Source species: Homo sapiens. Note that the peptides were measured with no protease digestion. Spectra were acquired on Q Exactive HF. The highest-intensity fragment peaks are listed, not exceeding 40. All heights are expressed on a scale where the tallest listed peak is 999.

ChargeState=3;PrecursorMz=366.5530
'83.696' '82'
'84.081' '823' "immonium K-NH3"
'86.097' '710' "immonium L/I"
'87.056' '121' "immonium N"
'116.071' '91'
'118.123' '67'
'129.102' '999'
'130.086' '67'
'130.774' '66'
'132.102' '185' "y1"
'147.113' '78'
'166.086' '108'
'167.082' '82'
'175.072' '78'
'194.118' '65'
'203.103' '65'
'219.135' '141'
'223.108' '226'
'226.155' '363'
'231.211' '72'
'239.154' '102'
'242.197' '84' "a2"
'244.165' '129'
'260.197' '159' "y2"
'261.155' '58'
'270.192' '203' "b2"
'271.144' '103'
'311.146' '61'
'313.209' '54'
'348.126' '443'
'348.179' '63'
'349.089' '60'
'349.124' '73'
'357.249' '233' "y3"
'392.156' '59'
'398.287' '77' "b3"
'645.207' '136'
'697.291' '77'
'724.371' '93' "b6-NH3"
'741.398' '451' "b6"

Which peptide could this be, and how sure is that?
RIKNNDPKL, confident

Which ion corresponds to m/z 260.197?
At m/z 260.197 the ion is y2, which denotes the last 2 residues (KL), charge 1+.

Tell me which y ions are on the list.
y1, y2 and y3.

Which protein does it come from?
Tropomodulin-1 (TMOD1, P28289), residues 189 to 197.

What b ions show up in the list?
b2, b3 and b6.